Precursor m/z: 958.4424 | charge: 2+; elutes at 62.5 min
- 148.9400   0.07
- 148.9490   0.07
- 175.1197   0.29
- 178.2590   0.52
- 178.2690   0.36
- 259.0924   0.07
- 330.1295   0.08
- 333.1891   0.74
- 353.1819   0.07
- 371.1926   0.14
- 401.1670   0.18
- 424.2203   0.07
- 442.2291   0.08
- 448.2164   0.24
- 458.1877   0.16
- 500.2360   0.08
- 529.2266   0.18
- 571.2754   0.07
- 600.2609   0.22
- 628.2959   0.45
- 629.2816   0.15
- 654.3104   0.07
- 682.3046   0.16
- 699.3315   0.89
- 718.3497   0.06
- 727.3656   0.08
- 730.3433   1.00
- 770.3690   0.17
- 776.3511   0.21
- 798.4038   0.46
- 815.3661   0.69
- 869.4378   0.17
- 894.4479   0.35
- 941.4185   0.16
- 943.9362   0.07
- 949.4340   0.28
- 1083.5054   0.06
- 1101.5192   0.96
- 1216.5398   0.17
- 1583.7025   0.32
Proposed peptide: GQGVDSRDPVEQAEDSAR - 90%
Theoretical neutral mass: 1914.8668 Da; Explained intensity: 51%; Organism: Rhizobium etli
Peak assignments: y1+ = 175.12 | y3+ = 333.19 | y4+ = 448.22 | internal EQAE = 458.19 | y11-NH3++ = 600.26 | internal PVEQAE = 654.31 | y13++ = 730.34 | y7+ = 776.35 | b8+ = 815.37 | p-H2O++ = 949.43 | y10-H2O+ = 1083.51 | y10+ = 1101.52 | y11+ = 1216.54 | b15+ = 1583.70

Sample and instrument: The sample was prepared from Rhizobium etli CFN 42. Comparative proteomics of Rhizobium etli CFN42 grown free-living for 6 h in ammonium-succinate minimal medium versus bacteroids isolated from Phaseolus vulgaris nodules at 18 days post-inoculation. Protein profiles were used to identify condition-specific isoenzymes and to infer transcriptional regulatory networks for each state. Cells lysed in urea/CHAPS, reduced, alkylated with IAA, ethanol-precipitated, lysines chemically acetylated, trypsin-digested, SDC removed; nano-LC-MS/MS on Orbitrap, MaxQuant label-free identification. Digestion enzyme: trypsin. For these measurements the instrument was LTQ and fragmentation was done by HCD.